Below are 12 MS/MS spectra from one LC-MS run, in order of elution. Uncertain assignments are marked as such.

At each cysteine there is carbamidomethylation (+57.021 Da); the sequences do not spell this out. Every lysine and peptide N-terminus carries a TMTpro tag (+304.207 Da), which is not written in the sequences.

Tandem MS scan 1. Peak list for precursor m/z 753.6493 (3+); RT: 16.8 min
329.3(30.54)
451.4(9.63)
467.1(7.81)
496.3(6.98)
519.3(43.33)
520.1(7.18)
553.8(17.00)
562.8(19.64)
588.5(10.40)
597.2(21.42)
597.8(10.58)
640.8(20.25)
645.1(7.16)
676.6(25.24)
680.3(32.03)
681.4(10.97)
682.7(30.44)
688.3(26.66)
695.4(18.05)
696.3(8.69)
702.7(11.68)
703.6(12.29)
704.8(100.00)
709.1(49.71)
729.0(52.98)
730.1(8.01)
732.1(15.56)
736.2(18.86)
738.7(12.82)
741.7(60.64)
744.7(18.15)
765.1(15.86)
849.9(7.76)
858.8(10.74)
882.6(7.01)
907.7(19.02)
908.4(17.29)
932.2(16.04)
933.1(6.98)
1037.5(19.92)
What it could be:
1) METVSNASS(ph)SSNPSS(ph)PGR | long shot
2) METVSNAS(ph)SSSNPSS(ph)PGR | long shot
3) METVSNASSS(ph)SNPSS(ph)PGR | long shot
4) METVSNASSSS(ph)NPSS(ph)PGR | long shot
Positional isomers that this scan does not fully resolve.
Fragment annotation, taking the likeliest candidate:
329.3(30.54) = y3
451.4(9.63) = none
467.1(7.81) = none
496.3(6.98) = y4
519.3(43.33) = y10-H3PO4 2+ or b7 2+
520.1(7.18) = none
553.8(17.00) = none
562.8(19.64) = y11-H3PO4 2+ or b8 2+
588.5(10.40) = none
597.2(21.42) = b9-H3PO4 2+
597.8(10.58) = none
640.8(20.25) = b10-H3PO4 2+
645.1(7.16) = none
676.6(25.24) = none
680.3(32.03) = y6
681.4(10.97) = y6 M+1
682.7(30.44) = none
688.3(26.66) = none
695.4(18.05) = y13-H2O 2+
696.3(8.69) = none
702.7(11.68) = none
703.6(12.29) = none
704.8(100.00) = none
709.1(49.71) = none
729.0(52.98) = none
730.1(8.01) = none
732.1(15.56) = none
736.2(18.86) = none
738.7(12.82) = none
741.7(60.64) = b12-H3PO4 2+
744.7(18.15) = none
765.1(15.86) = none
849.9(7.76) = none
858.8(10.74) = none
882.6(7.01) = b14 2+
907.7(19.02) = none
908.4(17.29) = none
932.2(16.04) = none
933.1(6.98) = none
1037.5(19.92) = b7

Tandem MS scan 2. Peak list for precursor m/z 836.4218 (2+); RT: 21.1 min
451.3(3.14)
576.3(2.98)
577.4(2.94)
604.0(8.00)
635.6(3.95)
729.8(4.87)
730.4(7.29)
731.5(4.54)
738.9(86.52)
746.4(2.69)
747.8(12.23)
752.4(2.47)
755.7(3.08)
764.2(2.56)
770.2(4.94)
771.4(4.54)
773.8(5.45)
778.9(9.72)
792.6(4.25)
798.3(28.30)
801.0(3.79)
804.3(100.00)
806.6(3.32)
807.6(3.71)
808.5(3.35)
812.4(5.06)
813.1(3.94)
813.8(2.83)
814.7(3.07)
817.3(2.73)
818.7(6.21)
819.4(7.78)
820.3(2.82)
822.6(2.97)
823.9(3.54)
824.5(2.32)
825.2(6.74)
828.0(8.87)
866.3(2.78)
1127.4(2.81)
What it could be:
1) RDST(ph)PS(ph)LK | toss-up
2) RDS(ph)TPS(ph)LK | toss-up
Positional isomers that this scan does not fully resolve.
Fragment annotation, taking the likeliest candidate:
451.3(3.14) = y1
576.3(2.98) = b2
577.4(2.94) = none
604.0(8.00) = none
635.6(3.95) = none
729.8(4.87) = none
730.4(7.29) = y4-H3PO4
731.5(4.54) = none
738.9(86.52) = none
746.4(2.69) = b4-H3PO4
747.8(12.23) = none
752.4(2.47) = none
755.7(3.08) = none
764.2(2.56) = none
770.2(4.94) = none
771.4(4.54) = none
773.8(5.45) = none
778.9(9.72) = none
792.6(4.25) = none
798.3(28.30) = none
801.0(3.79) = none
804.3(100.00) = none
806.6(3.32) = none
807.6(3.71) = none
808.5(3.35) = none
812.4(5.06) = none
813.1(3.94) = none
813.8(2.83) = none
814.7(3.07) = none
817.3(2.73) = none
818.7(6.21) = none
819.4(7.78) = none
820.3(2.82) = none
822.6(2.97) = none
823.9(3.54) = none
824.5(2.32) = none
825.2(6.74) = none
828.0(8.87) = none
866.3(2.78) = none
1127.4(2.81) = none

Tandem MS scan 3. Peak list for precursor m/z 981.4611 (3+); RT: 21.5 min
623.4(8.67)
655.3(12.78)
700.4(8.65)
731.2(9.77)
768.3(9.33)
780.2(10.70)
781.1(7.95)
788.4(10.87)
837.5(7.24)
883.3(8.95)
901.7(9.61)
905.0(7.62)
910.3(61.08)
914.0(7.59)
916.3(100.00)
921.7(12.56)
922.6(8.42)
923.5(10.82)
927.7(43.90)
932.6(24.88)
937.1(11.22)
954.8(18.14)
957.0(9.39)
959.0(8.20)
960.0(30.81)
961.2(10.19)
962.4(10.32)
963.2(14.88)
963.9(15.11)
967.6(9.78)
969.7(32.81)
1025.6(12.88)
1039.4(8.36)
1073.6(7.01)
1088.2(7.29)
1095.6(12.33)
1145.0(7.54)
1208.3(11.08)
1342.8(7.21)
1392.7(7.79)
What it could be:
1) RASVS(ph)TNQDTDENDQELGM(ox)K | long shot
2) RAS(ph)VSTNQDTDENDQELGM(ox)K | long shot
3) RASVST(ph)NQDTDENDQELGM(ox)K | long shot
4) RASVSTNQDT(ph)DENDQELGM(ox)K | long shot
Positional isomers that this scan does not fully resolve.
Fragment annotation, taking the likeliest candidate:
623.4(8.67) = b9-H3PO4 2+
655.3(12.78) = y3
700.4(8.65) = b4-H2O
731.2(9.77) = b11-H3PO4 2+
768.3(9.33) = y4
780.2(10.70) = b11 2+
781.1(7.95) = none
788.4(10.87) = none
837.5(7.24) = none
883.3(8.95) = none
901.7(9.61) = b13 2+
905.0(7.62) = none
910.3(61.08) = b14-H3PO4 2+
914.0(7.59) = none
916.3(100.00) = none
921.7(12.56) = y13 2+
922.6(8.42) = none
923.5(10.82) = none
927.7(43.90) = none
932.6(24.88) = none
937.1(11.22) = none
954.8(18.14) = none
957.0(9.39) = none
959.0(8.20) = none
960.0(30.81) = none
961.2(10.19) = none
962.4(10.32) = none
963.2(14.88) = none
963.9(15.11) = none
967.6(9.78) = none
969.7(32.81) = none
1025.6(12.88) = y6
1039.4(8.36) = b16-H3PO4 2+
1073.6(7.01) = none
1088.2(7.29) = b16 2+
1095.6(12.33) = b17-H3PO4 2+
1145.0(7.54) = b17 2+
1208.3(11.08) = none
1342.8(7.21) = none
1392.7(7.79) = none

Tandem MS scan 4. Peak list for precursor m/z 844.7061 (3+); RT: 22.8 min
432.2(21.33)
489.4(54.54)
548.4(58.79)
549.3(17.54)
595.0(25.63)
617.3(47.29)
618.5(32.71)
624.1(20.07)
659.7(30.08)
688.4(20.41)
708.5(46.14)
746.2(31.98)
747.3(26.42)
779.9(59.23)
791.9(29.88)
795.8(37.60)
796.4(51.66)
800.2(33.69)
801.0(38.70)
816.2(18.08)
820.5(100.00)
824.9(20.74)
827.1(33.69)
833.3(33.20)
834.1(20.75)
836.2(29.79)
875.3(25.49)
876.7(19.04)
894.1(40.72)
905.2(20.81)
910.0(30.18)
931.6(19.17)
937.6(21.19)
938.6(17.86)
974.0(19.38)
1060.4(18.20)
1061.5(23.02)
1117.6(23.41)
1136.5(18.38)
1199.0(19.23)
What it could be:
1) IEEEGS(ph)EQEGGQEEGAGGLSR | near certain
Precursor error: -0.8 ppm; Explained intensity: 33%; Residues the ladder does not order: I1-G5, S6-Q8, G10-Q12, G15-A16, G18-R21
Fragment annotation:
432.2(21.33) = y4
489.4(54.54) = y5
548.4(58.79) = none
549.3(17.54) = none
595.0(25.63) = none
617.3(47.29) = y7
618.5(32.71) = none
624.1(20.07) = y13 2+
659.7(30.08) = none
688.4(20.41) = none
708.5(46.14) = none
746.2(31.98) = y8
747.3(26.42) = none
779.9(59.23) = none
791.9(29.88) = none
795.8(37.60) = none
796.4(51.66) = none
800.2(33.69) = none
801.0(38.70) = none
816.2(18.08) = none
820.5(100.00) = b12-H2O 2+
824.9(20.74) = none
827.1(33.69) = none
833.3(33.20) = none
834.1(20.75) = none
836.2(29.79) = y16 2+
875.3(25.49) = y9
876.7(19.04) = none
894.1(40.72) = b13 2+
905.2(20.81) = none
910.0(30.18) = none
931.6(19.17) = none
937.6(21.19) = none
938.6(17.86) = none
974.0(19.38) = none
1060.4(18.20) = y11 or b7-H3PO4
1061.5(23.02) = none
1117.6(23.41) = y12
1136.5(18.38) = none
1199.0(19.23) = none

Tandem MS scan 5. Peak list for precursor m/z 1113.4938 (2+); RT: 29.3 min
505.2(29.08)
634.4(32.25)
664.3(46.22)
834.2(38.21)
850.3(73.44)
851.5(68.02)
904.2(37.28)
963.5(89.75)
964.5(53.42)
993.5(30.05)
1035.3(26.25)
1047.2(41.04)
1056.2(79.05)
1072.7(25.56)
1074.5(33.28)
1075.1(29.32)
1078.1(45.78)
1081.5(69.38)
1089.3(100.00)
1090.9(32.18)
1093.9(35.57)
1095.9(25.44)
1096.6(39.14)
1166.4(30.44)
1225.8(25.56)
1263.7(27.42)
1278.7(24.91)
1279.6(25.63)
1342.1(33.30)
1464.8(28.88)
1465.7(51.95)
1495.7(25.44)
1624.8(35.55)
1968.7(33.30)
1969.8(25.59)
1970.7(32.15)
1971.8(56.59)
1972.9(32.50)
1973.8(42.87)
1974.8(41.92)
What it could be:
1) TEEGEIVYS(ph)AEESENR | very likely
Precursor error: +1.5 ppm; Explained intensity: 28%; Residues the ladder does not order: T1-E3, G4-E5, V7-Y8, A10-E11, S13-R16
Fragment annotation:
505.2(29.08) = y4
634.4(32.25) = y5
664.3(46.22) = b3
834.2(38.21) = y7
850.3(73.44) = b5
851.5(68.02) = none
904.2(37.28) = none
963.5(89.75) = b6
964.5(53.42) = b6 M+1
993.5(30.05) = none
1035.3(26.25) = none
1047.2(41.04) = none
1056.2(79.05) = none
1072.7(25.56) = none
1074.5(33.28) = none
1075.1(29.32) = none
1078.1(45.78) = none
1081.5(69.38) = none
1089.3(100.00) = none
1090.9(32.18) = none
1093.9(35.57) = none
1095.9(25.44) = none
1096.6(39.14) = none
1166.4(30.44) = none
1225.8(25.56) = b8
1263.7(27.42) = y10
1278.7(24.91) = y11-H3PO4
1279.6(25.63) = none
1342.1(33.30) = none
1464.8(28.88) = y13-H3PO4
1465.7(51.95) = none
1495.7(25.44) = none
1624.8(35.55) = none
1968.7(33.30) = none
1969.8(25.59) = none
1970.7(32.15) = none
1971.8(56.59) = none
1972.9(32.50) = none
1973.8(42.87) = none
1974.8(41.92) = none

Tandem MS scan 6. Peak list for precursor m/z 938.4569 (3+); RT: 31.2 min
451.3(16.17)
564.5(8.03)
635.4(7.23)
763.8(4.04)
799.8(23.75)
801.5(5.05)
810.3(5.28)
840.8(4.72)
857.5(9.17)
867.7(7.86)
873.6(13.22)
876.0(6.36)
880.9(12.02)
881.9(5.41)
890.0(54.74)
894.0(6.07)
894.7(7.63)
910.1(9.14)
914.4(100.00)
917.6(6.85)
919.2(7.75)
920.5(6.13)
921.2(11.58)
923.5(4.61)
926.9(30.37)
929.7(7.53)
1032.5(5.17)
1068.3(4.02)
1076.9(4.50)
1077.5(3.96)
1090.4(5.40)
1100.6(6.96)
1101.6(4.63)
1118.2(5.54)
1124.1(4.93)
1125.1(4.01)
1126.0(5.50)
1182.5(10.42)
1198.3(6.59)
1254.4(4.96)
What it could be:
1) NHPGSDTSPEAEASS(ph)GGGGVALK | toss-up
2) NHPGSDTSPEAEAS(ph)SGGGGVALK | long shot
Positional isomers that this scan does not fully resolve.
Fragment annotation, taking the likeliest candidate:
451.3(16.17) = y1
564.5(8.03) = y2
635.4(7.23) = none
763.8(4.04) = b12 2+
799.8(23.75) = b13 2+ or y14-H2O 2+
801.5(5.05) = none
810.3(5.28) = none
840.8(4.72) = none
857.5(9.17) = y15 2+
867.7(7.86) = none
873.6(13.22) = none
876.0(6.36) = none
880.9(12.02) = none
881.9(5.41) = none
890.0(54.74) = none
894.0(6.07) = none
894.7(7.63) = none
910.1(9.14) = none
914.4(100.00) = none
917.6(6.85) = none
919.2(7.75) = none
920.5(6.13) = none
921.2(11.58) = none
923.5(4.61) = none
926.9(30.37) = b15 2+
929.7(7.53) = none
1032.5(5.17) = none
1068.3(4.02) = none
1076.9(4.50) = b21-H3PO4 2+
1077.5(3.96) = none
1090.4(5.40) = none
1100.6(6.96) = b8
1101.6(4.63) = b8 M+1
1118.2(5.54) = none
1124.1(4.93) = none
1125.1(4.01) = none
1126.0(5.50) = none
1182.5(10.42) = b22 2+
1198.3(6.59) = y22 2+
1254.4(4.96) = none

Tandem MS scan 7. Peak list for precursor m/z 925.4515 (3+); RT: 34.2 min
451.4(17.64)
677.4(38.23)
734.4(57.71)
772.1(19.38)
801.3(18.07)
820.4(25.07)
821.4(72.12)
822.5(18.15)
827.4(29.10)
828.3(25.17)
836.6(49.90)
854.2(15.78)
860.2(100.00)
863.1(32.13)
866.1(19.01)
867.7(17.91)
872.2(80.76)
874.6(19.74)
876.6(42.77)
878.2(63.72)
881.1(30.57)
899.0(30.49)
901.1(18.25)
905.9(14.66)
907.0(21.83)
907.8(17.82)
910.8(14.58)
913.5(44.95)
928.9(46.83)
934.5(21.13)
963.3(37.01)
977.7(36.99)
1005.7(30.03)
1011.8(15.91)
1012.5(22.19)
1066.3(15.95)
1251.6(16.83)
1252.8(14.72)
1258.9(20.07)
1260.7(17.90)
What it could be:
1) ATS(ph)AETVESENHEALSGPEK | toss-up
2) ATSAET(ph)VESENHEALSGPEK | long shot
3) AT(ph)SAETVESENHEALSGPEK | long shot
4) ATSAETVES(ph)ENHEALSGPEK | long shot
Positional isomers that this scan does not fully resolve.
Fragment annotation, taking the likeliest candidate:
451.4(17.64) = y1
677.4(38.23) = y3
734.4(57.71) = y4
772.1(19.38) = b12-H3PO4 2+
801.3(18.07) = y12 2+
820.4(25.07) = none
821.4(72.12) = y5
822.5(18.15) = y5 M+1
827.4(29.10) = none
828.3(25.17) = none
836.6(49.90) = b13-H3PO4 2+
854.2(15.78) = none
860.2(100.00) = none
863.1(32.13) = none
866.1(19.01) = y13 2+
867.7(17.91) = none
872.2(80.76) = b14-H3PO4 2+
874.6(19.74) = none
876.6(42.77) = b13-H2O 2+
878.2(63.72) = none
881.1(30.57) = none
899.0(30.49) = none
901.1(18.25) = none
905.9(14.66) = none
907.0(21.83) = none
907.8(17.82) = none
910.8(14.58) = none
913.5(44.95) = none
928.9(46.83) = b15-H3PO4 2+
934.5(21.13) = y6
963.3(37.01) = none
977.7(36.99) = b15 2+
1005.7(30.03) = y7
1011.8(15.91) = none
1012.5(22.19) = b16-NH3 2+ or b16-H2O 2+
1066.3(15.95) = y17 2+
1251.6(16.83) = none
1252.8(14.72) = none
1258.9(20.07) = none
1260.7(17.90) = b9

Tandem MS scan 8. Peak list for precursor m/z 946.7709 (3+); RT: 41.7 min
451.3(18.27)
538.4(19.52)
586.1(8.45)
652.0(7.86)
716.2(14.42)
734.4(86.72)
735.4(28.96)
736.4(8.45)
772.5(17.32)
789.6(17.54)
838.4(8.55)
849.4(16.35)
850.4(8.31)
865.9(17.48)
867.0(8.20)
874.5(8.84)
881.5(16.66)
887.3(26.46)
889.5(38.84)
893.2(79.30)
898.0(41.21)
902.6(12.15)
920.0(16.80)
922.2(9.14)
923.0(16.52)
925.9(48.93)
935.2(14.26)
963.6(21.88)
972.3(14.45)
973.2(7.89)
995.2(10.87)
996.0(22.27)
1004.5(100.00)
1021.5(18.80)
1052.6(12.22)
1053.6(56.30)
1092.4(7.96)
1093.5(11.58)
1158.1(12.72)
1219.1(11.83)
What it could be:
1) AVS(ph)M(ox)HEVNM(ox)EMAENDPVSK | long shot
2) AVS(ph)M(ox)HEVNMEM(ox)AENDPVSK | long shot
3) AVS(ph)MHEVNM(ox)EM(ox)AENDPVSK | long shot
Positional isomers that this scan does not fully resolve.
Fragment annotation, taking the likeliest candidate:
451.3(18.27) = y1
538.4(19.52) = y2
586.1(8.45) = b8-H3PO4 2+
652.0(7.86) = none
716.2(14.42) = none
734.4(86.72) = y4
735.4(28.96) = y4 M+1
736.4(8.45) = none
772.5(17.32) = none
789.6(17.54) = b11-H3PO4 2+ or b4
838.4(8.55) = b11 2+
849.4(16.35) = y5
850.4(8.31) = y5 M+1
865.9(17.48) = none
867.0(8.20) = none
874.5(8.84) = none
881.5(16.66) = none
887.3(26.46) = none
889.5(38.84) = b13-H3PO4 2+
893.2(79.30) = none
898.0(41.21) = none
902.6(12.15) = none
920.0(16.80) = none
922.2(9.14) = none
923.0(16.52) = none
925.9(48.93) = none
935.2(14.26) = none
963.6(21.88) = y6
972.3(14.45) = none
973.2(7.89) = none
995.2(10.87) = none
996.0(22.27) = none
1004.5(100.00) = none
1021.5(18.80) = none
1052.6(12.22) = b16-H3PO4 2+
1053.6(56.30) = none
1092.4(7.96) = none
1093.5(11.58) = none
1158.1(12.72) = none
1219.1(11.83) = none

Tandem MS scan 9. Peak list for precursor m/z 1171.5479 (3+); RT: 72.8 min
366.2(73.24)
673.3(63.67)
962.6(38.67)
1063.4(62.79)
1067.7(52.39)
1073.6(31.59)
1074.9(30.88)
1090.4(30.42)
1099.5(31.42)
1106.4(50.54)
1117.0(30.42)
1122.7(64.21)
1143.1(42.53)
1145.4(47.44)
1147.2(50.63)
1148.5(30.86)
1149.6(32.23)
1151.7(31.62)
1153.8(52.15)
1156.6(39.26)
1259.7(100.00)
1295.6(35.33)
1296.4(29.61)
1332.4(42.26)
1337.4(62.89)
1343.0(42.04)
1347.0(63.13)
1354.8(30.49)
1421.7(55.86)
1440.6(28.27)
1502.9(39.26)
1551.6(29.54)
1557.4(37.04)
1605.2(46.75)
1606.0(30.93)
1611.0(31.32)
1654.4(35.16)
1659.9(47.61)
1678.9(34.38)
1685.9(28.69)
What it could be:
1) SS(ph)FDSSTAENHSLSGSLTGSLTGSTLSSASPR | long shot
2) SSFDS(ph)STAENHSLSGSLTGSLTGSTLSSASPR | long shot
3) S(ph)SFDSSTAENHSLSGSLTGSLTGSTLSSASPR | long shot
4) SSFDSS(ph)TAENHSLSGSLTGSLTGSTLSSASPR | long shot
Positional isomers that this scan does not fully resolve.
Fragment annotation, taking the likeliest candidate:
366.2(73.24) = none
673.3(63.67) = none
962.6(38.67) = y10
1063.4(62.79) = y11
1067.7(52.39) = none
1073.6(31.59) = none
1074.9(30.88) = none
1090.4(30.42) = none
1099.5(31.42) = none
1106.4(50.54) = none
1117.0(30.42) = none
1122.7(64.21) = none
1143.1(42.53) = none
1145.4(47.44) = none
1147.2(50.63) = none
1148.5(30.86) = none
1149.6(32.23) = none
1151.7(31.62) = none
1153.8(52.15) = none
1156.6(39.26) = none
1259.7(100.00) = y26 2+
1295.6(35.33) = none
1296.4(29.61) = none
1332.4(42.26) = none
1337.4(62.89) = none
1343.0(42.04) = none
1347.0(63.13) = y28 2+
1354.8(30.49) = none
1421.7(55.86) = y15
1440.6(28.27) = none
1502.9(39.26) = none
1551.6(29.54) = none
1557.4(37.04) = none
1605.2(46.75) = none
1606.0(30.93) = none
1611.0(31.32) = none
1654.4(35.16) = none
1659.9(47.61) = none
1678.9(34.38) = y18
1685.9(28.69) = none

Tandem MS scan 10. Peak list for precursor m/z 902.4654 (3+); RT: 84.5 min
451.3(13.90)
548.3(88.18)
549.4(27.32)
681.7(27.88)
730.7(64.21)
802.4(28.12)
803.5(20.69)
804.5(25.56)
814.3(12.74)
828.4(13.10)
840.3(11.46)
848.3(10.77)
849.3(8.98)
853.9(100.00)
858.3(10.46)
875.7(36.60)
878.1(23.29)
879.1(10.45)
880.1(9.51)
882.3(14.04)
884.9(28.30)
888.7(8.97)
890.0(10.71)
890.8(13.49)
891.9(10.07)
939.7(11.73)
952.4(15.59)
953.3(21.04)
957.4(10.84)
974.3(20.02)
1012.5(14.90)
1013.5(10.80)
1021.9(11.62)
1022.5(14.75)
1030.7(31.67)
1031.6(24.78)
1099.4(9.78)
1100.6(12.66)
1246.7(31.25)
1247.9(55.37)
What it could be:
1) QGPSQPLSFPENYQS(ph)LPK | near certain
Precursor error: -0.6 ppm; Explained intensity: 43%; Residues the ladder does not order: Q1-Q5, P6-L7, S8-F9, P10-Y13, S15-L16
Fragment annotation:
451.3(13.90) = y1
548.3(88.18) = y2
549.4(27.32) = y2 M+1
681.7(27.88) = none
730.7(64.21) = y9 2+
802.4(28.12) = b5
803.5(20.69) = none
804.5(25.56) = none
814.3(12.74) = none
828.4(13.10) = y4
840.3(11.46) = none
848.3(10.77) = none
849.3(8.98) = none
853.9(100.00) = none
858.3(10.46) = none
875.7(36.60) = b13 2+
878.1(23.29) = none
879.1(10.45) = none
880.1(9.51) = none
882.3(14.04) = none
884.9(28.30) = none
888.7(8.97) = none
890.0(10.71) = none
890.8(13.49) = none
891.9(10.07) = none
939.7(11.73) = b14 2+
952.4(15.59) = y13 2+
953.3(21.04) = none
957.4(10.84) = none
974.3(20.02) = none
1012.5(14.90) = b7
1013.5(10.80) = b7 M+1
1021.9(11.62) = none
1022.5(14.75) = none
1030.7(31.67) = b16-H3PO4 2+
1031.6(24.78) = none
1099.4(9.78) = b8 or y16-H2O 2+
1100.6(12.66) = none
1246.7(31.25) = b9
1247.9(55.37) = none

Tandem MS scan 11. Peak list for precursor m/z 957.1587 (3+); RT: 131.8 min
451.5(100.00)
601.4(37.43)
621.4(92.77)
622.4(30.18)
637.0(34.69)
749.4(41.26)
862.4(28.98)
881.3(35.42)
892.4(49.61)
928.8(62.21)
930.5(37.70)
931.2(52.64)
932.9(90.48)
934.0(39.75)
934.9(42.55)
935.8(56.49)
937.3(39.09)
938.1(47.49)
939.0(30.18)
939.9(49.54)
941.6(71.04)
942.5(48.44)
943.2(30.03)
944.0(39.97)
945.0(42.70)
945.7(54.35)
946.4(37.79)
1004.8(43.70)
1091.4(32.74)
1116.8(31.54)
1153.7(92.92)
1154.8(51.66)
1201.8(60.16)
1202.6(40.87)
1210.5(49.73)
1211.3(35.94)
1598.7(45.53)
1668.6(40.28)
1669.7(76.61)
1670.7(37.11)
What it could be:
1) AS(ph)TFCGTPDYIAPEILQGLK | toss-up
2) AST(ph)FCGTPDYIAPEILQGLK | long shot
3) ASTFCGT(ph)PDYIAPEILQGLK | long shot
Positional isomers that this scan does not fully resolve.
Fragment annotation, taking the likeliest candidate:
451.5(100.00) = y1
601.4(37.43) = y8 2+
621.4(92.77) = y3
622.4(30.18) = y3 M+1
637.0(34.69) = y9 2+
749.4(41.26) = y4
862.4(28.98) = y5
881.3(35.42) = y13 2+
892.4(49.61) = none
928.8(62.21) = none
930.5(37.70) = none
931.2(52.64) = none
932.9(90.48) = none
934.0(39.75) = none
934.9(42.55) = none
935.8(56.49) = none
937.3(39.09) = none
938.1(47.49) = none
939.0(30.18) = none
939.9(49.54) = none
941.6(71.04) = none
942.5(48.44) = none
943.2(30.03) = none
944.0(39.97) = none
945.0(42.70) = none
945.7(54.35) = none
946.4(37.79) = none
1004.8(43.70) = b15 2+
1091.4(32.74) = none
1116.8(31.54) = none
1153.7(92.92) = b18 2+
1154.8(51.66) = none
1201.8(60.16) = y8
1202.6(40.87) = y8 M+1
1210.5(49.73) = b19 2+
1211.3(35.94) = none
1598.7(45.53) = none
1668.6(40.28) = b12
1669.7(76.61) = none
1670.7(37.11) = none

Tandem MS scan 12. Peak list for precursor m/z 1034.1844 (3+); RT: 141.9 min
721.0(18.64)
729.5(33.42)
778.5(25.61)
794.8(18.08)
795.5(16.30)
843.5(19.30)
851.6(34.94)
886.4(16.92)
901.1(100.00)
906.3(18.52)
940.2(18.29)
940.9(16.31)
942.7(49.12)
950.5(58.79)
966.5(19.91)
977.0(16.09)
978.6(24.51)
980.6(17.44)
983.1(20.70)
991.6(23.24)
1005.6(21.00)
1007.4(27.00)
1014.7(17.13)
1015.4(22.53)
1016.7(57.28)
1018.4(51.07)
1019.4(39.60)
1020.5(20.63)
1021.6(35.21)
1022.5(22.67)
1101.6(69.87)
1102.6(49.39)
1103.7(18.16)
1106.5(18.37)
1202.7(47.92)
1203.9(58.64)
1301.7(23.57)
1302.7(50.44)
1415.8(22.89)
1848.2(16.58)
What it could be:
1) TSSAAS(ph)DLHGEDMIVTPFAQVLASLR | long shot
2) TS(ph)SAASDLHGEDMIVTPFAQVLASLR | long shot
3) TSS(ph)AASDLHGEDMIVTPFAQVLASLR | long shot
4) T(ph)SSAASDLHGEDMIVTPFAQVLASLR | long shot
Positional isomers that this scan does not fully resolve.
Fragment annotation, taking the likeliest candidate:
721.0(18.64) = b11 2+
729.5(33.42) = b12-H3PO4 2+
778.5(25.61) = b12 2+
794.8(18.08) = b13-H3PO4 2+
795.5(16.30) = none
843.5(19.30) = none
851.6(34.94) = b14-H3PO4 2+
886.4(16.92) = y16-H2O 2+
901.1(100.00) = b15-H3PO4 2+
906.3(18.52) = b7-H3PO4
940.2(18.29) = none
940.9(16.31) = b15-H2O 2+
942.7(49.12) = none
950.5(58.79) = none
966.5(19.91) = none
977.0(16.09) = none
978.6(24.51) = none
980.6(17.44) = none
983.1(20.70) = none
991.6(23.24) = b16-H2O 2+
1005.6(21.00) = none
1007.4(27.00) = none
1014.7(17.13) = none
1015.4(22.53) = none
1016.7(57.28) = none
1018.4(51.07) = none
1019.4(39.60) = none
1020.5(20.63) = none
1021.6(35.21) = none
1022.5(22.67) = none
1101.6(69.87) = y10
1102.6(49.39) = y10 M+1
1103.7(18.16) = none
1106.5(18.37) = y20 2+
1202.7(47.92) = y11
1203.9(58.64) = none
1301.7(23.57) = y12
1302.7(50.44) = none
1415.8(22.89) = none
1848.2(16.58) = none

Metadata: Taxon: Mus musculus. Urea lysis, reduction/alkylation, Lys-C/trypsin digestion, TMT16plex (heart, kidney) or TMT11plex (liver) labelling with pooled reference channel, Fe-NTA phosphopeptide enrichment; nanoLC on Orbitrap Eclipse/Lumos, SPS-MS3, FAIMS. Sample details: strain: Collaborative Cross strains (mixed in multiplex); material: kidney; treatment: fasted 6 hours; extract: Fe-NTA phosphopeptide enrichment; multiplexed samples: male and female mice of 58 Collaborative Cross strains plus pooled reference. Digestion of the proteins employed trypsin. Spectra were acquired by CID fragmentation. The fragment scans are low resolution (about ±0.5 m/z).